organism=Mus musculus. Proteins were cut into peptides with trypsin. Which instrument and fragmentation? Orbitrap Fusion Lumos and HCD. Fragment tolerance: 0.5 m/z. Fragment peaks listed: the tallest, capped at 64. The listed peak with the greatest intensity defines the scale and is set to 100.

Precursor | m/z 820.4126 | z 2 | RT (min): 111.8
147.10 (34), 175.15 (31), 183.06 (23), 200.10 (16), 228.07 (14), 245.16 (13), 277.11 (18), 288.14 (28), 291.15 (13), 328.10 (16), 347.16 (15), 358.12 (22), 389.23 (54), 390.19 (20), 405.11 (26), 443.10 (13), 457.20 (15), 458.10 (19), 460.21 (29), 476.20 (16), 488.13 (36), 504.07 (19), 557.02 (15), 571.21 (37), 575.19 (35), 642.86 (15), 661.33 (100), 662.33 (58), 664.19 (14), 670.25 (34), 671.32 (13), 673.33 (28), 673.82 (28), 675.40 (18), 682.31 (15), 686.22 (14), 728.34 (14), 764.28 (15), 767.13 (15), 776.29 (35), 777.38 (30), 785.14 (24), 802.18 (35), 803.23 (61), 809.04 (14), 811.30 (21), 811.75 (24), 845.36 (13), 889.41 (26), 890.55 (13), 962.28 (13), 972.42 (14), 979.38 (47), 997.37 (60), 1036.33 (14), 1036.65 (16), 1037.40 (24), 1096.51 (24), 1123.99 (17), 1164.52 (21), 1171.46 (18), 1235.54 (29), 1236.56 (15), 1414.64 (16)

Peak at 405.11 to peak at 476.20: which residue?
Difference 71.09, in line with alanine (A) (residue mass 71.04).

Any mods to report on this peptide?
Yes, list oxidation on M6.

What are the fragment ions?
661.33 is y5; 979.38 is b8; 776.29 is y6; 175.15 is y1; 1235.54 is y10; 288.14 is y2; 889.41 is y7; 405.11 is b3; 811.30 is parent-H2O²⁺; 1164.52 is y9; 458.10 is b4-H2O; 277.11 is b2; 476.20 is b4; 682.31 is y11²⁺; 1236.56 is y10 isotope; 962.28 is b8-NH3; 890.55 is y7 isotope

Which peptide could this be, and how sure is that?
FEQAQM[Oxidation]LDPYLIR
Certainty: firm

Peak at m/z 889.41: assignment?
The signal at m/z 889.41 corresponds to y7, namely the last 7 residues (LDPYLIR), charge 1+.

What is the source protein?
Anaphase-promoting complex subunit 7 (Anapc7, Q9WVM3), residues 260 to 272.

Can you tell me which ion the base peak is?
You are looking at y5 at m/z 661.33, which corresponds to the last 5 residues (PYLIR), charge 1+.

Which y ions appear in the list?
y1, y2, y5, y6, y7, y9, y10 and y11.